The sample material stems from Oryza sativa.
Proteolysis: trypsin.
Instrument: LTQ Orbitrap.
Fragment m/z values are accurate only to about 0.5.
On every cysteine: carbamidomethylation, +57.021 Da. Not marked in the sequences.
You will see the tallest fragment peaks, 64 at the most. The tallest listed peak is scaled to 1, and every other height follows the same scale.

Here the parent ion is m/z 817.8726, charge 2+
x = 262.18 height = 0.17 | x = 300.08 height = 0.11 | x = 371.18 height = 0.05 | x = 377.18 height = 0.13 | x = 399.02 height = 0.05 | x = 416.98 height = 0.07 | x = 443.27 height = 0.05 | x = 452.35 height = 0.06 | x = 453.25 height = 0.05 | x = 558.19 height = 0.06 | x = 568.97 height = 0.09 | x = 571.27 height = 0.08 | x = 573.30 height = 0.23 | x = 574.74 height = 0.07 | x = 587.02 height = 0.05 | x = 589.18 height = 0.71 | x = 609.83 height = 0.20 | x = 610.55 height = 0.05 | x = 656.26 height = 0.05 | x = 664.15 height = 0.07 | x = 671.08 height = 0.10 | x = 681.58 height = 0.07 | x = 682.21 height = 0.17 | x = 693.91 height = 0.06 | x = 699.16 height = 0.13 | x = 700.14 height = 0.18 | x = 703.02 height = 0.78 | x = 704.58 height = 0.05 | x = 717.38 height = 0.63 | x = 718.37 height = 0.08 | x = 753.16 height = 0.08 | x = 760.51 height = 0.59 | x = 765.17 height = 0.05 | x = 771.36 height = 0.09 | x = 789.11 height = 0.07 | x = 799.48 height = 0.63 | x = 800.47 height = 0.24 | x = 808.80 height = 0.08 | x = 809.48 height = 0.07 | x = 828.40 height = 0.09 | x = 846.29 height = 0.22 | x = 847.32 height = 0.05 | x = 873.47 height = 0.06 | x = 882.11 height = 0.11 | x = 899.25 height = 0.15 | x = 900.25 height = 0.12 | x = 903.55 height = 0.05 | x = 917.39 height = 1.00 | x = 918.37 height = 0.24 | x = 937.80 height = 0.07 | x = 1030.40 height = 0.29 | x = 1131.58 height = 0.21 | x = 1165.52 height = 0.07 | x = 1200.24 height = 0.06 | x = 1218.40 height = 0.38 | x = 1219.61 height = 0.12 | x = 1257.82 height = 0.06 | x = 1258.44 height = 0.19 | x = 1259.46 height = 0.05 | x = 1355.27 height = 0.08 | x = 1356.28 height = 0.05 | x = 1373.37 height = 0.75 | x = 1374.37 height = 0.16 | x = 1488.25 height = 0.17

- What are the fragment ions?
  262.18 [y2], 377.18 [y3], 589.18 [y5], 717.38 [y6], 846.29 [y7], 917.39 [y8], 1030.40 [y9], 1131.58 [y10], 1218.40 [y11], 609.83 [y11++], 703.02 [y13++], 760.51 [y14++], 416.98 [b4], 789.11 [b8], 1258.44 [b12], 1373.37 [b13], 571.27 [y5-H2O], 699.16 [y6-H2O], 828.40 [y7-H2O], 899.25 [y8-H2O], 693.91 [y13-H2O++], 300.08 [b3-H2O], 399.02 [b4-H2O], 587.02 [b6-H2O], 771.36 [b8-H2O], 700.14 [b7-H2O or y6-NH3], 808.80 [parent-H2O++], 847.32 [y7 isotope], 1259.46 [b12 isotope], 1374.37 [b13 isotope]

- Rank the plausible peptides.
  DDSVSTIAEKPDDDK
Estimated confidence: 0.99

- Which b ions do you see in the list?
  b4, b8, b12 and b13.

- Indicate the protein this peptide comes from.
  Ankyrin protein (Os10g0580700, A3C7Q1), residues 196 to 210.

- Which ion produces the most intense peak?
  m/z 917.39 is identified as y8, representing the last 8 residues (AEKPDDDK), charge 1+.